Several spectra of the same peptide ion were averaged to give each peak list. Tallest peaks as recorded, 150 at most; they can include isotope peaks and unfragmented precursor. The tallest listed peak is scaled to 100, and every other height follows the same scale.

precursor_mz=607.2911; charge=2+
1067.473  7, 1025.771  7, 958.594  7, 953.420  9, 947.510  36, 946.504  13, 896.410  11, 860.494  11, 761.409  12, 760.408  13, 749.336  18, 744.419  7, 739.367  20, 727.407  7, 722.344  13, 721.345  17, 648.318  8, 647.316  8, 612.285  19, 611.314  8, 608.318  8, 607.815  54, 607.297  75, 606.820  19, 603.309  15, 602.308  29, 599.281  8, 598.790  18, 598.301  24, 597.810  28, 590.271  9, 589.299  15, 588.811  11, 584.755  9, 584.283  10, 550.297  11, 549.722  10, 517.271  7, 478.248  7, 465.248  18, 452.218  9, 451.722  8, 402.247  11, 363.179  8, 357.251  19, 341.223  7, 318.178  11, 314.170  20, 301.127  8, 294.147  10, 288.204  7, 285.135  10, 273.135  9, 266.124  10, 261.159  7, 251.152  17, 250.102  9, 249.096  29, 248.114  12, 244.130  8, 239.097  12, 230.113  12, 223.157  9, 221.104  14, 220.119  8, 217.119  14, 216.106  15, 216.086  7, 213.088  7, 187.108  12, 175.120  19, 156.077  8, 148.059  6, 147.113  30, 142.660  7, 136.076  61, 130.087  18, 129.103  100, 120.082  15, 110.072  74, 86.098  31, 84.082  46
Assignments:
ion	m/z
y1-H2O	129.10
parent²⁺	607.30
immonium H	110.07
immonium Y	136.08
immonium K-NH3	84.08
y1	147.11
y5	602.31
y6	739.37
b5	612.29
b6	749.34
y1-NH3	130.09
y4	465.25
parent-NH3²⁺	598.79
a6	721.35
y5 isotope	603.31
immonium F	120.08
a6 isotope	722.34
b7	896.41
y3	318.18
a5	584.28
b3-H2O	294.15
b8	953.42
y7²⁺ isotope	452.22
parent-NH3²⁺ isotope	599.28
y7²⁺	451.72
y2-NH3	244.13
b9	1067.47
b2	213.09
y2	261.16
Hits:
1) Q(-17.03)TVYHHFGNK (99%)
Modifications: cyclisation to pyroglutamate on Q1
Molecular formula: C56H76N16O15
Monoisotopic mass: 1212.5676 Da
Residues whose order the peaks leave open: Q1-T2

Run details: Sample source (organism): Escherichia coli. Fragmentation method: HCD.